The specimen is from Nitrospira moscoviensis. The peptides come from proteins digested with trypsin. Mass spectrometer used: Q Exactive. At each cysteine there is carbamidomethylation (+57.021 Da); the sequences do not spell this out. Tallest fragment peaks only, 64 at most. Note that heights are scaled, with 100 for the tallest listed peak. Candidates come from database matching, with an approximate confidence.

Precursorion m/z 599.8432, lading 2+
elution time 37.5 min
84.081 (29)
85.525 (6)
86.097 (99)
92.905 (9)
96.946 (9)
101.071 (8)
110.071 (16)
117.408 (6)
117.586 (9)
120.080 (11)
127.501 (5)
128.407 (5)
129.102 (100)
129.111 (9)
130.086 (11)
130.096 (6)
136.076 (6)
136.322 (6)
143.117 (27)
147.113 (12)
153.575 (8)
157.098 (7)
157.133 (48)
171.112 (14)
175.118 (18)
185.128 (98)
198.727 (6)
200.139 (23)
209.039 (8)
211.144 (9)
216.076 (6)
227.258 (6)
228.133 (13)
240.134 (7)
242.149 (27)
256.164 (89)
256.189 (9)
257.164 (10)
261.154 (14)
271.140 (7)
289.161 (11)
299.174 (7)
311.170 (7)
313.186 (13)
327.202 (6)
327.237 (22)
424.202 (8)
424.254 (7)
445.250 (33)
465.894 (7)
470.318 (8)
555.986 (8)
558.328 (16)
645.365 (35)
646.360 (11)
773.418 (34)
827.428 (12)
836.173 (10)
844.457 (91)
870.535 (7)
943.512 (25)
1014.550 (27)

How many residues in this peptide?
A total of 12 residues.

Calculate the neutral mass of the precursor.
Computed: 1197.672 Da. Method: (m/z − 1.00728) × 2.

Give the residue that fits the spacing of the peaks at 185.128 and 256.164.
Taking the difference yields 71.036, in agreement with alanine (A), residue mass 71.037.

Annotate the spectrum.
* 175.118 = y1
* 289.161 = y2
* 445.250 = y4
* 558.328 = y5
* 645.365 = y6
* 773.418 = y7
* 844.457 = y8
* 185.128 = b2
* 256.164 = b3
* 827.428 = y8-NH3
* 157.133 = a2
* 129.102 = int(GV-CO)
* 143.117 = int(AV-CO)
* 157.098 = int(GV)
* 171.112 = int(AV)
* 242.149 = int(AAV)
* 271.140 = int(GVN)
* 313.186 = int(AAVA)
* 86.097 = imm L/I
* 101.071 = imm Q

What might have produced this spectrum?
IAAVAQSIGVNR
Conf.: very strong, 99%

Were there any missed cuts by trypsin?
No missed cleavages.

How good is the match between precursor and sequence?
Calculated m/z: 599.8488; error: -9.3 ppm.

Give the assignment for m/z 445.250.
The identity of the m/z 445.250 peak is y4: the last 4 residues (GVNR), charge 1+.

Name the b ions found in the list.
b2 and b3.